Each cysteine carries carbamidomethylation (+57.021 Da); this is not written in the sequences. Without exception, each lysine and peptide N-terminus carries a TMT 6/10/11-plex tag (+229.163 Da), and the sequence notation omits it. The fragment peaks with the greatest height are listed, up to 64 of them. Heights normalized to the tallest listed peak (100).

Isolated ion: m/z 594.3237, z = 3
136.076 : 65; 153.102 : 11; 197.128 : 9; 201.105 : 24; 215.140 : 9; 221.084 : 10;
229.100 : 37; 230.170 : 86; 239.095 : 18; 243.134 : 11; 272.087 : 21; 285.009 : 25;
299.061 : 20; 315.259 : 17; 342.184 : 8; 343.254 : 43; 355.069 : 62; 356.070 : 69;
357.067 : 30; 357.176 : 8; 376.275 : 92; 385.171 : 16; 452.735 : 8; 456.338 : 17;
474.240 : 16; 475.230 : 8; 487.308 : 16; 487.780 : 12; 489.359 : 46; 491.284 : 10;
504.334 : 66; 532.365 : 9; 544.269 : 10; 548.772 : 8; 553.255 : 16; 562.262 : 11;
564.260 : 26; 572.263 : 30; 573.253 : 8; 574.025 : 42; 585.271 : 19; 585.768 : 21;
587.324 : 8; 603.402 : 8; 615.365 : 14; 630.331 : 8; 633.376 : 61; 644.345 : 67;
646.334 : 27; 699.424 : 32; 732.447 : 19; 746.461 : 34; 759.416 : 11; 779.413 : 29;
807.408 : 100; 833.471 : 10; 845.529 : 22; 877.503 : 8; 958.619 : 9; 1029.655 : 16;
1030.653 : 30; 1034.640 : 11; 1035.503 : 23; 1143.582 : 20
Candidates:
- EDLGYPMLEQK [0.99]
Chemical formula: C74[13C]8H131N15[15N]2O24S
Calculated mass: 1779.9483 Da
Precursor error: +0.6 ppm
Explained intensity: 43%
Backbone bonds with an ion: 9 of 10
Measured neutral mass: 1779.949 Da
Order not fixed by the main ion series: E1-D2
Marked peaks: 136.076 = imm Y; 230.170 = whole tag; 342.184 = PML internal; 376.275 = y1+; 474.240 = b2+; 487.308 = y2-NH3+; 487.780 = y6++; 504.334 = y2+; 587.324 = b3+; 615.365 = y3-H2O+; 633.376 = y3+; 644.345 = b4+; 746.461 = y4+; 779.413 = a5+; 807.408 = b5+; 877.503 = y5+; 1035.503 = b7+

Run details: The biological source of the sample is Oceanidesulfovibrio marinus. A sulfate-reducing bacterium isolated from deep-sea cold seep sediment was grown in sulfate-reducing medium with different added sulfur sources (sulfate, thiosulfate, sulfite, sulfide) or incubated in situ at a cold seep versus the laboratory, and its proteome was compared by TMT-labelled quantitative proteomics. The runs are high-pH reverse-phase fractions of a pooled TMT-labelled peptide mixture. Conditions of this sample: run type: fraction series; strain: CS1; material: cells. For digestion, trypsin was used. The spectra come from Q Exactive Plus, and fragmentation was by HCD.